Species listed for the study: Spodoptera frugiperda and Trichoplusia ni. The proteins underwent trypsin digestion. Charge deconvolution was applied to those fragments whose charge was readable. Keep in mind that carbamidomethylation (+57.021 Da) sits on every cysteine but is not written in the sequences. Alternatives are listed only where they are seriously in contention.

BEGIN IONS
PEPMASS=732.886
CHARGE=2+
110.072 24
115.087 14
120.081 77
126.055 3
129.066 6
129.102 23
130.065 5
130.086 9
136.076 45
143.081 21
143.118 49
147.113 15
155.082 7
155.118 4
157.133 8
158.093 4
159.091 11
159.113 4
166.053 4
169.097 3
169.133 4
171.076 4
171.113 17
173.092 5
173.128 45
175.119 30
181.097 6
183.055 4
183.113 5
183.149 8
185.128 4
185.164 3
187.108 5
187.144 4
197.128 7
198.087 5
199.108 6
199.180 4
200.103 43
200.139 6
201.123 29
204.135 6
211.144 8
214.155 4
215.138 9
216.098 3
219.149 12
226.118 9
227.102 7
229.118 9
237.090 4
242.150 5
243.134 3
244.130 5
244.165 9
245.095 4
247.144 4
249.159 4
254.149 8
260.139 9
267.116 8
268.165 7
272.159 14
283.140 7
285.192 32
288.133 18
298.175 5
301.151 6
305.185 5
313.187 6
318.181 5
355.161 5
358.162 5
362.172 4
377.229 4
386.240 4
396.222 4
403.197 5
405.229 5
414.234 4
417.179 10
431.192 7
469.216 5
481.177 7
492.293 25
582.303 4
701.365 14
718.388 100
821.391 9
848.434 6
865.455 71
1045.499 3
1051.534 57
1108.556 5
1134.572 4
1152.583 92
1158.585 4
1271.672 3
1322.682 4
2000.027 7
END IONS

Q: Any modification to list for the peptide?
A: Negative.

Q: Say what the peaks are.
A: 718.388 [y6] | 1152.583 [y9] | 120.081 [immonium F] | 865.455 [y7] | 1051.534 [y8] | 143.118 [int GI-28] | 200.103 [b3] | 285.192 [a4] | 175.119 [y1] | 492.293 [y4] | 143.081 [b2] | 288.133 [int TW] | 171.113 [int GI] | 701.365 [y6-17] | 115.087 [a2] | 272.159 [int GIT] | 159.091 [immonium W] | 260.139 [int TW-28] | 215.138 [int IT] | 254.149 [int GIT-18] | 431.192 [int FPEG] | 227.102 [int PE] | 197.128 [int IT-18] | 129.066 [int AG] | 199.108 [int PE-28] | 848.434 [y7-17] | 313.187 [b4] | 318.181 [int GFI] | 242.150 [int AGI] | 414.234 [b5] | 1322.682 [y11] | 1134.572 [y9-18] | 187.144 [int IT-28] | 386.240 [a5] | 582.303 [b6-18] | 396.222 [b5-18] | 158.093 [y1-17]

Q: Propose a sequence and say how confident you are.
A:
* AAGITWFPEGFIR	firm

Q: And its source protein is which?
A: Neurogenic locus Notch protein isoform X1 (LOC118262320, A0A9R0DVQ9, Spodoptera frugiperda), residues 1775 to 1787 (other genes whose proteins hold it: 2).